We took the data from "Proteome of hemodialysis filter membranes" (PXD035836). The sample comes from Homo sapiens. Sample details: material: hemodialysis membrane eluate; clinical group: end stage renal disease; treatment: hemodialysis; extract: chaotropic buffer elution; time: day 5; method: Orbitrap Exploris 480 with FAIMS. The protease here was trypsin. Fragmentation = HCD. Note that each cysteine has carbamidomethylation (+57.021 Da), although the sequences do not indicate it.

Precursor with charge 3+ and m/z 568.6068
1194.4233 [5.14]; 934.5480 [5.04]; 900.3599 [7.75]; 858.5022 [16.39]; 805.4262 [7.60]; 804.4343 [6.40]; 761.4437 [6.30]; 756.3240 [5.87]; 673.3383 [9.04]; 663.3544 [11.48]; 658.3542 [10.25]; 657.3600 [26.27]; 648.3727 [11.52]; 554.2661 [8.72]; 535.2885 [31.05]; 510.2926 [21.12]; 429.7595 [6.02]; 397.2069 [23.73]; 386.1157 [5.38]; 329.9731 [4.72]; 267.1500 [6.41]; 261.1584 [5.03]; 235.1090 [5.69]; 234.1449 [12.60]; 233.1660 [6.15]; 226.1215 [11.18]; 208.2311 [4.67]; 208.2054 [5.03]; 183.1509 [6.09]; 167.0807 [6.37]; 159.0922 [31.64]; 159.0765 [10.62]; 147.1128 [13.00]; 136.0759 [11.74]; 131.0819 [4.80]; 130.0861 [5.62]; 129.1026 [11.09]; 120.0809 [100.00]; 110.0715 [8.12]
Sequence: PPMLDSDGSFFLYSK
Certainty: 99%
Mods: none | Formula: C79H114N16O24S | Matched intensity: 53% | Neutral mass: 1702.799 Da | Peptide ends: one end was not made by the enzyme
Explained peaks:
120.0809,immonium F
129.1026,y1-H2O
130.0861,y1-NH3
136.0759,immonium Y
147.1128,y1
233.1660,int(FL-CO)
234.1449,y2
235.1090,int(SF)
261.1584,int(FL)
397.2069,y3
510.2926,y4
554.2661,b5
657.3600,y5
756.3240,b7
804.4343,y6